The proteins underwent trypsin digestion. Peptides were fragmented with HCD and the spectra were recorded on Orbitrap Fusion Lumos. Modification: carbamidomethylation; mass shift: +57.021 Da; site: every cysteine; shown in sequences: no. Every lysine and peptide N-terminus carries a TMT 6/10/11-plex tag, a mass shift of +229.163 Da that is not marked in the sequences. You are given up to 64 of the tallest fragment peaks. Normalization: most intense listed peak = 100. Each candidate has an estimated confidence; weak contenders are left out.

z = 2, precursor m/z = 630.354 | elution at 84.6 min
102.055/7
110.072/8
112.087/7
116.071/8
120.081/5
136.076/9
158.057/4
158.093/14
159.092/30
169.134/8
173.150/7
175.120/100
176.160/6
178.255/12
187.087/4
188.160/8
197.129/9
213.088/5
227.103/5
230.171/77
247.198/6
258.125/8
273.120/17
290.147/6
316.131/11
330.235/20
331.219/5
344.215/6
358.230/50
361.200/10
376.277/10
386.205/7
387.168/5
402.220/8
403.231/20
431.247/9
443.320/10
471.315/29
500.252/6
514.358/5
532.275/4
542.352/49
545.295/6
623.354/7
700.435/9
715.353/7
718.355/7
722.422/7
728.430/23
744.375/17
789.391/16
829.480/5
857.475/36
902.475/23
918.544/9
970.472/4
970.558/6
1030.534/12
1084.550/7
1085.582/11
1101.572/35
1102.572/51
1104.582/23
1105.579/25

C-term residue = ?
Arginine, symbol R.

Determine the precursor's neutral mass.
1258.693 Da = 2 × (m/z − 1.00728).

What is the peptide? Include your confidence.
{"QLAWEIDR": "very high"}

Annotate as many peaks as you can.
175.120 y1; 230.171 tag ion; 358.230 b1; 542.352 b3; 857.475 b5; 159.092 immonium W; 471.315 b2; 902.475 y7; 728.430 b4; 403.231 y3; 330.235 a1; 273.120 y2-NH3; 789.391 y6; 158.093 y1-NH3; 316.131 int(WE); 1085.582 b7; 443.320 a2; 700.435 a4; 258.125 y4-NH3++; 386.205 y3-NH3; 718.355 y5; 112.087 immonium R-NH3; 102.055 immonium E; 290.147 y2; 970.558 b6; 500.252 int(LAWE); 829.480 a5; 387.168 int(AWE); 514.358 a3; 532.275 y4

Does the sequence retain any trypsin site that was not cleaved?
No missed sites.

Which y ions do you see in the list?
y1, y2, y3, y4, y5, y6 and y7.

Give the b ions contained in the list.
b1, b2, b3, b4, b5, b6 and b7.

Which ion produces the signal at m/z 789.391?
The m/z 789.391 peak is y6, meaning the last 6 residues (AWEIDR), charge 1+.